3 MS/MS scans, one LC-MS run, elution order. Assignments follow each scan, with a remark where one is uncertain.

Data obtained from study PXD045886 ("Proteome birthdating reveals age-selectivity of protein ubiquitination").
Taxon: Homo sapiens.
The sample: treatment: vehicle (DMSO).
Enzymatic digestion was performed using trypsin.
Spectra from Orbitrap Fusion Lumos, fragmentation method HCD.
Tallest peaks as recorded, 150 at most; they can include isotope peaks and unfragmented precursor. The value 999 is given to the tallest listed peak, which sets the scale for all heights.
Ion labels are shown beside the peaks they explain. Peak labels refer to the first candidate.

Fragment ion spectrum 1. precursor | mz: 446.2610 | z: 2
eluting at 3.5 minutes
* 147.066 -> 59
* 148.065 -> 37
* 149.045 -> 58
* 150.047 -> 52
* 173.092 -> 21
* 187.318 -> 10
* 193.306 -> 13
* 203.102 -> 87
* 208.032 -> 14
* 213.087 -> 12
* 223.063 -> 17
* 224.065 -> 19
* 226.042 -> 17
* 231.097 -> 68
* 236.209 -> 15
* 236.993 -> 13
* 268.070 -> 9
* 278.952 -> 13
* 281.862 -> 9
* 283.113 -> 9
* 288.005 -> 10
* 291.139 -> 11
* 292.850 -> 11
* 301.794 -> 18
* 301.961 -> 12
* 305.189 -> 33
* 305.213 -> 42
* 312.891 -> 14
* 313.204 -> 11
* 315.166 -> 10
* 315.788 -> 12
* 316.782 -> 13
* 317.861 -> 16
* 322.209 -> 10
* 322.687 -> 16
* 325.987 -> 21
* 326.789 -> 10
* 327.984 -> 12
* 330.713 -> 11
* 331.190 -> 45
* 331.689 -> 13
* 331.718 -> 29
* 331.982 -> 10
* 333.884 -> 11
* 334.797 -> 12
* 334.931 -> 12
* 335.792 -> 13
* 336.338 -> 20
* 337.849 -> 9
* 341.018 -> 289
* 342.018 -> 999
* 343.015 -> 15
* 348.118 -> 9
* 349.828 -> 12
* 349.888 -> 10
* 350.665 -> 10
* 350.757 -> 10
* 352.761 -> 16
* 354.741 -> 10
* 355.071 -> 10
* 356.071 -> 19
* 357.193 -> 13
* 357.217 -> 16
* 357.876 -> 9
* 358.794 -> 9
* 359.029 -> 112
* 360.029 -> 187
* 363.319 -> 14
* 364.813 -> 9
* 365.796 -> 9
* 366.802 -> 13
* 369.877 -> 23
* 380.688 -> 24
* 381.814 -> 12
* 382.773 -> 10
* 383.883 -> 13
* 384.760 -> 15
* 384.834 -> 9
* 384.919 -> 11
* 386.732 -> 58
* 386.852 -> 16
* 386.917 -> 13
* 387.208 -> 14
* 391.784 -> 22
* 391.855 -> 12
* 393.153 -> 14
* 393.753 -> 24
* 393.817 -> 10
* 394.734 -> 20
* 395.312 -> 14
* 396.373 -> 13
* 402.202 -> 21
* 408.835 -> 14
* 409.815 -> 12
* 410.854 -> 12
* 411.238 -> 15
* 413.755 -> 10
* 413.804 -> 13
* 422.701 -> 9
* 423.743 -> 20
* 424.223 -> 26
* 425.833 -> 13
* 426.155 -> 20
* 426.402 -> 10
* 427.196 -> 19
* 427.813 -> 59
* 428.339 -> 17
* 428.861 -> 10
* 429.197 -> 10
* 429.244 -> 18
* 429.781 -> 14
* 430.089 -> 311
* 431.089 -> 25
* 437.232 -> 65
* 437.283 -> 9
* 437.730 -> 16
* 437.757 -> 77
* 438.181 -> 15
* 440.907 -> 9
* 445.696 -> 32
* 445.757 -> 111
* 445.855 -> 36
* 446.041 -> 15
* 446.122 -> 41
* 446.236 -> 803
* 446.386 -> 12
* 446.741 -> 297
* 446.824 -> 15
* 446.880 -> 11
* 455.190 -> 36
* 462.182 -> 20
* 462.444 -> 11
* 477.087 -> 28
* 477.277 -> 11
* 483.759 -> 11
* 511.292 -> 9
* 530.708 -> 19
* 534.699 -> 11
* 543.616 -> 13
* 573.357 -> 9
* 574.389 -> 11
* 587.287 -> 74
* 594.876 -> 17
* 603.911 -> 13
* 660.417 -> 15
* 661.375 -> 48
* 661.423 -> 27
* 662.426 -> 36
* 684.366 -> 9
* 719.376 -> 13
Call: no confident match

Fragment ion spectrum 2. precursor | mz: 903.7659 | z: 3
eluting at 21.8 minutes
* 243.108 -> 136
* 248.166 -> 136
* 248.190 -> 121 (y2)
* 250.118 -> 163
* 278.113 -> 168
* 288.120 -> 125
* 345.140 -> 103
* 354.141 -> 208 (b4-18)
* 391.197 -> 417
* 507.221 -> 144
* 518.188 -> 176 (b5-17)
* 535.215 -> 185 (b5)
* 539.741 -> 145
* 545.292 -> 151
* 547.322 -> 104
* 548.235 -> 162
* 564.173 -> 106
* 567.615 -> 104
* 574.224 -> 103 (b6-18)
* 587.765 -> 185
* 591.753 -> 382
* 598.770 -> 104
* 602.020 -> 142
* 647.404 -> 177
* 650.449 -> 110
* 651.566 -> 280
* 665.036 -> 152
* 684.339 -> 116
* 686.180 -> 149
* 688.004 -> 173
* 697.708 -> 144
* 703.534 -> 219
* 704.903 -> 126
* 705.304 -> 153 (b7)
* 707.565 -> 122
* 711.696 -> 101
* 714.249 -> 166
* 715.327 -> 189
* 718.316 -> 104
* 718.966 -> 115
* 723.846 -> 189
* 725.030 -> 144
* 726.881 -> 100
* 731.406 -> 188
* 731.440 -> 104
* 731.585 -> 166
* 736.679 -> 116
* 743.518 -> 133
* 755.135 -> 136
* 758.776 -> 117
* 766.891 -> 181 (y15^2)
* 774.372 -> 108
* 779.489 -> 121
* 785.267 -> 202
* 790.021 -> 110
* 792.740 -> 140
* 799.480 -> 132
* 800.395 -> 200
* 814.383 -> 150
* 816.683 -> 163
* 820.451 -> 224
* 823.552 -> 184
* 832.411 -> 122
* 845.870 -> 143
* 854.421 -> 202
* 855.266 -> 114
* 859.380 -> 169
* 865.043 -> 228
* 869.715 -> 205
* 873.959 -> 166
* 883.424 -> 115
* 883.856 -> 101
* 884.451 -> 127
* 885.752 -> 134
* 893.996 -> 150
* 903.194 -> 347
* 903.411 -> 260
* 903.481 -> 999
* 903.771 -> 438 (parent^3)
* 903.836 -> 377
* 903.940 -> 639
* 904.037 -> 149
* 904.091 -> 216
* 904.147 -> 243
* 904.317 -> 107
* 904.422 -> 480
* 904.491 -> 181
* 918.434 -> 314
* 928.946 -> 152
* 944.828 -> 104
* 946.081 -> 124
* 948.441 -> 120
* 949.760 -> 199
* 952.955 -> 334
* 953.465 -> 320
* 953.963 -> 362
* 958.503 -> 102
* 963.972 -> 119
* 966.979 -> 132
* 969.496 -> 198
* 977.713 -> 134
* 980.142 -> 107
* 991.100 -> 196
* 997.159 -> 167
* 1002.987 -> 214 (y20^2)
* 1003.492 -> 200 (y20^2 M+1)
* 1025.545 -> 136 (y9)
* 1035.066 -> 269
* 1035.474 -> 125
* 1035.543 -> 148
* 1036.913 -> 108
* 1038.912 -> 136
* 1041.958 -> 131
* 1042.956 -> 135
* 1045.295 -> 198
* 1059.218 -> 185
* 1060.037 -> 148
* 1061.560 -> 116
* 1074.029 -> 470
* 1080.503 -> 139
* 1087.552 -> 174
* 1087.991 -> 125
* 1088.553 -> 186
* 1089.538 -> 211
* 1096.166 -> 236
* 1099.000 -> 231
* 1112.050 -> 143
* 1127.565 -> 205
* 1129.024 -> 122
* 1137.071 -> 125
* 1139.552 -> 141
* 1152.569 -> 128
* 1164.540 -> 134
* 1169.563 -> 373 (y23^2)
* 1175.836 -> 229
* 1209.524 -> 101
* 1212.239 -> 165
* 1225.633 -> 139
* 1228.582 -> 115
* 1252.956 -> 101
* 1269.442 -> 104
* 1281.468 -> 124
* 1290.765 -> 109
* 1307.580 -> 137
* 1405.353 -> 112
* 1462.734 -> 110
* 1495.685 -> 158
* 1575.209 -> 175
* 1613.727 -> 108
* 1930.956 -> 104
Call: EGGQYGLVAAC[+57.0215]AAGGQGHAMIVEAYPK[+4.0251]
Probability correct: 30%
Runners-up: anything else 70%

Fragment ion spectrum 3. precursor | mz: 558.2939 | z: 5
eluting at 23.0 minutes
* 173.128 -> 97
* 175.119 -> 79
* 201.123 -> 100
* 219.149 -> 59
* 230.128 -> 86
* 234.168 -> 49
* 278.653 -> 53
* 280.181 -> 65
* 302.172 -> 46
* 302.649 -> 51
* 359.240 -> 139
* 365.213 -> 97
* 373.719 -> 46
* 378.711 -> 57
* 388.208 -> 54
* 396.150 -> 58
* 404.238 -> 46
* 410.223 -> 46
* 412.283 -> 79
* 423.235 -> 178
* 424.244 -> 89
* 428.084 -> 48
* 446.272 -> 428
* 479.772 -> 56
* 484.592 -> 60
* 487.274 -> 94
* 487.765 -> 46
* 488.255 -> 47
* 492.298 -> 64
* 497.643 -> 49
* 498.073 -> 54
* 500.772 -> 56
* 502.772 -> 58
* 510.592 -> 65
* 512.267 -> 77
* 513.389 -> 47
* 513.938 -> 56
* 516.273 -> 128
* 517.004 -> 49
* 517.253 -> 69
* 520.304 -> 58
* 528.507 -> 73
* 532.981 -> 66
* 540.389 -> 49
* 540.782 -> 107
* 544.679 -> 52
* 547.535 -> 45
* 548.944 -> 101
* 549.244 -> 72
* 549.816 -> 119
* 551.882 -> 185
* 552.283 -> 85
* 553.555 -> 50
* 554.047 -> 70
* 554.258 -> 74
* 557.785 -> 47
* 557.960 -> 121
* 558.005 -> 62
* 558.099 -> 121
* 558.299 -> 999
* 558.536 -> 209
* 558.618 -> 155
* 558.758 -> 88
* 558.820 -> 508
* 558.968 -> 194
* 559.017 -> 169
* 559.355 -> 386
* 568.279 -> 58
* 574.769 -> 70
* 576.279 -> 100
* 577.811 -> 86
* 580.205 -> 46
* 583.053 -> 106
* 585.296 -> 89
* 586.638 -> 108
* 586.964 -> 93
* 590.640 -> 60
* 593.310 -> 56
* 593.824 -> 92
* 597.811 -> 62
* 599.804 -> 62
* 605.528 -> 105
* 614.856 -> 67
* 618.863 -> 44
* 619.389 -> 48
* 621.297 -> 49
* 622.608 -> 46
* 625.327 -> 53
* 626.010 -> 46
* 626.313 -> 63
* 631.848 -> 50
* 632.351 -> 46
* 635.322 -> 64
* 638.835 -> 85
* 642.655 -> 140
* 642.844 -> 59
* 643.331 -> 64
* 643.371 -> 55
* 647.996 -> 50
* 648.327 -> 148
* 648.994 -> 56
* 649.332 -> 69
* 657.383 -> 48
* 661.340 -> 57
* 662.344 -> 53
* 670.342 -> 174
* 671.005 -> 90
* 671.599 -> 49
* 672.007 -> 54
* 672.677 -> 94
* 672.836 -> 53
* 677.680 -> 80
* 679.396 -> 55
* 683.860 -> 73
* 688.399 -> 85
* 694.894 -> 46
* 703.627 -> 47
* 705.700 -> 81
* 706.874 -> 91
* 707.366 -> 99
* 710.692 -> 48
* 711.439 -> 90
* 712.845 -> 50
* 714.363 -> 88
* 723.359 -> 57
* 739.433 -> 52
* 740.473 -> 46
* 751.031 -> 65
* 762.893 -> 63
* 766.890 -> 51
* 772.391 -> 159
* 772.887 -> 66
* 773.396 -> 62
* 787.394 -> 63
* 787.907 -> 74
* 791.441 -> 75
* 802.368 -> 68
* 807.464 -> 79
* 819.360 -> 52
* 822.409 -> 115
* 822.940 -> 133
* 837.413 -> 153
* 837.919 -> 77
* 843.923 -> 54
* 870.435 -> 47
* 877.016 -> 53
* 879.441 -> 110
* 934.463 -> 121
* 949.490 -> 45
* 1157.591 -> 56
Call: no confident match